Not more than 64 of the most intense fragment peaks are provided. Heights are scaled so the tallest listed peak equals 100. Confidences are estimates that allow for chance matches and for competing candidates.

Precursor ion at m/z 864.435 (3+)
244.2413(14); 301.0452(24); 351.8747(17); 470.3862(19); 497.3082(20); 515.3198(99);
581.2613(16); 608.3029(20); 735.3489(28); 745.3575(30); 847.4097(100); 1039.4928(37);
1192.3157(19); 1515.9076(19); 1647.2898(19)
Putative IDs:
1. LDLEHHPDRPDWLTHVDPGTIK, possible
Measured neutral mass: 2590.283 Da
Marked peaks: 515.3198 = y5; 608.3029 = b5; 745.3575 = b6; 497.3082 = y5-H2O

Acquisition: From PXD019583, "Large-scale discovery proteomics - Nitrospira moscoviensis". The origin of the sample is Nitrospira moscoviensis. Sample conditions: run type: fraction series; strain: M-1; genome: NZ_CP011801.1; material: cells; medium: NOB mineral salts medium with nitrite; setting: membrane bioreactor, steady state; extract: soluble protein fraction, high pH reversed-phase fractionated; fraction: high pH fraction 8. Digestion protease: trypsin. Instrument of acquisition: Q Exactive.